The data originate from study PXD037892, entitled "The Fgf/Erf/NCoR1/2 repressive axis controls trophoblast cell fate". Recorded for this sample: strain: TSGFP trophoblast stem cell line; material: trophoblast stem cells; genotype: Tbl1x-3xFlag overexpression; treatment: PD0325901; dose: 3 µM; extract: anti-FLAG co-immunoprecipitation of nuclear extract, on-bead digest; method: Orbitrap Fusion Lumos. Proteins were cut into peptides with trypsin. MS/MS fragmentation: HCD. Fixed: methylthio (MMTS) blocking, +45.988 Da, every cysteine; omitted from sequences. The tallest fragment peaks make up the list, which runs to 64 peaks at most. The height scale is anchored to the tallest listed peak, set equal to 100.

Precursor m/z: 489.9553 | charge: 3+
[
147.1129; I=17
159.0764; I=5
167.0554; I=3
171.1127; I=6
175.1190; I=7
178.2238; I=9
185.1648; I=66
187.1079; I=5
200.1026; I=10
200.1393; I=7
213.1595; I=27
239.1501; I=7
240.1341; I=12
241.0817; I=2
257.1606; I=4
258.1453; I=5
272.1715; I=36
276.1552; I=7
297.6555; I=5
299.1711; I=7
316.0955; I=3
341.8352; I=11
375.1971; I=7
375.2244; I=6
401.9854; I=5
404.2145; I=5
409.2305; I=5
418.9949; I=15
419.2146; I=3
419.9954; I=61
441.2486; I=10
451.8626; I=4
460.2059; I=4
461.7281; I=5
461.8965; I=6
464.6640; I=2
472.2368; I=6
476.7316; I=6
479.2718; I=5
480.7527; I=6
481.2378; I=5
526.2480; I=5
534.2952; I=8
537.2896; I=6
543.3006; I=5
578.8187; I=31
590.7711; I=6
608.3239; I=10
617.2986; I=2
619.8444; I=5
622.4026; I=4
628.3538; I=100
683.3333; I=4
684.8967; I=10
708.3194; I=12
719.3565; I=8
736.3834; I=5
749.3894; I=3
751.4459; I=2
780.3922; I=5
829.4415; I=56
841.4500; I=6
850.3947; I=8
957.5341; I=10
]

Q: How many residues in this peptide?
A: It contains 13 residues.

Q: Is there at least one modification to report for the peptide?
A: Negative.

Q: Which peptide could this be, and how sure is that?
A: VIVAQKPEAEQKK
Estimated probability: 99%
Alternatives: none

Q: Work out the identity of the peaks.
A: y1 = 147.1129, int(VA) = 171.1127, a2 = 185.1648, int(AQ) = 200.1026, b2 = 213.1595, int(QK) = 257.1606, y4-NH3++ = 258.1453, int(VAQ) = 299.1711, y8++ = 479.2718, y9-H2O++ = 534.2952, y9++ = 543.3006, y10++ = 578.8187, y11-NH3++ = 619.8444, y11++ = 628.3538, int(PEAEQK) = 683.3333, y12++ = 684.8967, y7 = 829.4415, y8 = 957.5341

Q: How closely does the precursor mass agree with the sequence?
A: Calculation gives m/z 489.9558, hence an error of -1.1 ppm.

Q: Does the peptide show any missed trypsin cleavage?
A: 1; cleavage was missed after K12.

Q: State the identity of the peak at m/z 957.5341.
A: m/z 957.5341 is identified as y8, representing the last 8 residues (KPEAEQKK), charge 1+.